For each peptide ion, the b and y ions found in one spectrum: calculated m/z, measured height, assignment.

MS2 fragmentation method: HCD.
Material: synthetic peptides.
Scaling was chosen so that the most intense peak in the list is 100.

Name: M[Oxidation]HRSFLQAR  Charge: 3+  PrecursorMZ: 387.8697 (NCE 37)
175.119 100 y1
221.105 13 b3++
246.156 22 y2
374.215 55 y3
439.254 13 y7++
487.299 25 y4
507.783 10 y8++
634.367 5 y5
721.399 13 y6

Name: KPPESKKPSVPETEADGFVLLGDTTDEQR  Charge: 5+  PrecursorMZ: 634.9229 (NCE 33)
175.119 17 y1
226.155 13 b2
274.127 2 y4++
303.178 23 y2
324.651 3 y5++
375.175 4 y6++
392.564 2 b11+++
398.240 2 b7++
432.220 30 y3
435.578 2 b12+++
452.250 4 b4
469.261 6 b13+++
512.275 6 b14+++
517.741 6 y9++
535.954 3 b15+++
539.282 3 b5
539.816 13 b10++
547.247 36 y4
574.283 8 y10++
574.297 8 b16+++
593.304 15 b17+++
642.327 8 b18+++
648.295 34 y5
652.864 13 b12++
667.377 5 b6
675.349 2 b19+++
703.388 14 b13++
749.342 30 y6
767.909 18 b14++
803.428 7 b15++
860.941 6 b16++
864.369 23 y7
875.453 3 b25+++
889.452 51 b17++
921.391 100 y8
962.986 53 b18++
1012.520 20 b19++
1034.475 23 y9
1078.625 6 b10
1147.559 8 y10

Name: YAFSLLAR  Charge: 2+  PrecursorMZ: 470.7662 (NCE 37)
175.119 35 y1
235.108 40 b2
246.156 9 y2
359.240 18 y3
472.324 24 y4
559.356 70 y5
706.425 100 y6
777.462 45 y7

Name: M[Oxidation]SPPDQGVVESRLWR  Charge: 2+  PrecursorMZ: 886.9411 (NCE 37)
175.119 26 y1
235.075 5 b2
332.127 3 b3
361.198 4 y2
474.282 6 y3
551.312 6 y9++
615.341 100 y10++
672.855 8 y11++
717.415 10 y5
721.381 18 y12++
769.907 80 y13++
813.423 17 y14++
846.458 9 y6
945.526 6 y7
1101.616 5 y9
1229.675 6 y10
1441.755 6 y12

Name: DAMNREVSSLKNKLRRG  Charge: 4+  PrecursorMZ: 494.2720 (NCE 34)
187.071 12 b2
294.632 1 b5++
318.112 1 b3
328.886 1 y8+++
357.896 3 y9+++
359.153 1 b6++
372.235 2 y6++
386.907 5 y10+++
388.242 1 y3
436.283 7 y7++
492.825 8 y8++
514.978 5 y13+++
536.341 17 y9++
552.992 40 y14+++
579.857 45 y10++
588.256 1 b5
596.672 100 y15+++
620.351 13 y16+++
629.391 7 y11++
693.912 3 y12++
717.298 8 b6
743.464 1 y6
816.367 1 b7

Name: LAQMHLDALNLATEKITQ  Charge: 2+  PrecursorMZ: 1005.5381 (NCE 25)
489.303 4 y4
581.286 9 b5
610.826 3 b11++
694.370 14 b6
719.393 5 y6
783.928 5 y14++
790.430 12 y7
809.397 5 b7
825.438 10 b15++
880.435 5 b8
881.980 100 b16++
913.477 6 y16++
932.503 61 b17++
948.996 5 y17++
993.519 12 b9
1201.679 5 y11
1220.646 6 b11
1291.683 16 b12
1316.706 10 y12
1392.730 4 b13
1521.773 5 b14
1566.849 4 y14

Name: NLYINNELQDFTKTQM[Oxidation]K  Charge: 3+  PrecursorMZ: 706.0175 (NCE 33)
147.113 27 y1
228.134 92 b2
294.148 24 y2
391.198 100 b3
422.207 6 y3
523.254 34 y4
628.321 5 y10++
651.349 20 y5
752.397 16 y6
806.885 37 y13++
863.427 21 y14++
899.466 17 y7
944.959 5 y15++
1014.492 30 y8
1255.635 20 y10